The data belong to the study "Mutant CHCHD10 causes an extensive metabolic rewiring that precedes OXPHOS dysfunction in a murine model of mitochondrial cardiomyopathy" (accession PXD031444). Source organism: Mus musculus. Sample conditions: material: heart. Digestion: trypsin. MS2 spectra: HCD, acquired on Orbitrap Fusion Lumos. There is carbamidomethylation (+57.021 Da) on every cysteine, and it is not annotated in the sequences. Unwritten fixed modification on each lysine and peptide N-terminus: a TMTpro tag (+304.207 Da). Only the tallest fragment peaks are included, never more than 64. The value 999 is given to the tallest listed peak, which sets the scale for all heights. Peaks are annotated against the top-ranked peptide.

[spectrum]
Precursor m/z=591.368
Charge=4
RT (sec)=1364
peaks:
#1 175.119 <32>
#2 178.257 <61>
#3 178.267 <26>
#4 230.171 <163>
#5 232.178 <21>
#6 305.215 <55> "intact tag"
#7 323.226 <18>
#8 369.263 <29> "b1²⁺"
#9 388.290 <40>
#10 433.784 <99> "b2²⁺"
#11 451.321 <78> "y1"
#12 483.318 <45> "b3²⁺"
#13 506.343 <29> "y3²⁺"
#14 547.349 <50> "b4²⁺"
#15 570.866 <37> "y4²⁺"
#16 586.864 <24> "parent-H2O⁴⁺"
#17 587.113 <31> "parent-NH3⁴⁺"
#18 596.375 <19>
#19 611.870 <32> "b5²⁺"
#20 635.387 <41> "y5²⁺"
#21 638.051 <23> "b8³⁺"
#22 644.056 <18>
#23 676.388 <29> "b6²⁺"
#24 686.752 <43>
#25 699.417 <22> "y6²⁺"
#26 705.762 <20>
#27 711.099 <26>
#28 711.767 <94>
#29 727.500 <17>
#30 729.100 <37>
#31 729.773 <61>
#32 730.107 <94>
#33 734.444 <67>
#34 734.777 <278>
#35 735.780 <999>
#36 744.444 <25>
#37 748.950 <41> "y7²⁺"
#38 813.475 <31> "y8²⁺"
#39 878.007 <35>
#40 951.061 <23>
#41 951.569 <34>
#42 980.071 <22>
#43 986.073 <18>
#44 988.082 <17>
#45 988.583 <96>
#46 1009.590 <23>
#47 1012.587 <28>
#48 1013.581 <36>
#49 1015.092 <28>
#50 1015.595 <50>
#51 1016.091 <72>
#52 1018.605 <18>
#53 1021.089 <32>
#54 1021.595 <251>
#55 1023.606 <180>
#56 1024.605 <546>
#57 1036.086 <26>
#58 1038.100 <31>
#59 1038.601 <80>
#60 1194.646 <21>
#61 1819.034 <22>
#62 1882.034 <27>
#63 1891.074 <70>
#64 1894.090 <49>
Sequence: KEVQEEQKK, 90%
Modifications: only the fixed ones; Theoretical neutral mass: 2361.4374 Da; Matched intensity: 15%; Backbone bonds with an ion: 7 of 8; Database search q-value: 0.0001; Precursor neutral mass: 2361.443 Da